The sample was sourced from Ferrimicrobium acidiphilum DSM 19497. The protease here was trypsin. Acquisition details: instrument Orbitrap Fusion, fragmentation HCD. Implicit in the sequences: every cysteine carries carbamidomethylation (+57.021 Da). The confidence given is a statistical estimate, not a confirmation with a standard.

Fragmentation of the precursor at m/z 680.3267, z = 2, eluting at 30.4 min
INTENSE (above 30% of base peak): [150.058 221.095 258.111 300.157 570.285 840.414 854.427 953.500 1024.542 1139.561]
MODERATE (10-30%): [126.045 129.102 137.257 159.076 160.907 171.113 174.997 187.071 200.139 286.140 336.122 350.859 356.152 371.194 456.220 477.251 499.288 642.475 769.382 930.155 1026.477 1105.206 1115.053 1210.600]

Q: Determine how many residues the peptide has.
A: It has 13 residues.

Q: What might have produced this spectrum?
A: LGEAKPEEVADAM, 99%

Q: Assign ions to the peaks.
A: y1 = 150.058, y2 = 221.095, y3 = 336.122, b2 = 171.113, b3 = 300.157, b4 = 371.194, b5 = 499.288, b8 = 854.427, b9 = 953.500, b9++ = 477.251, b10 = 1024.542, b11 = 1139.561, b11++ = 570.285, b12 = 1210.600, internal GE-CO = 159.076, internal GE = 187.071, internal AK = 200.139, internal GEA = 258.111, internal VAD = 286.140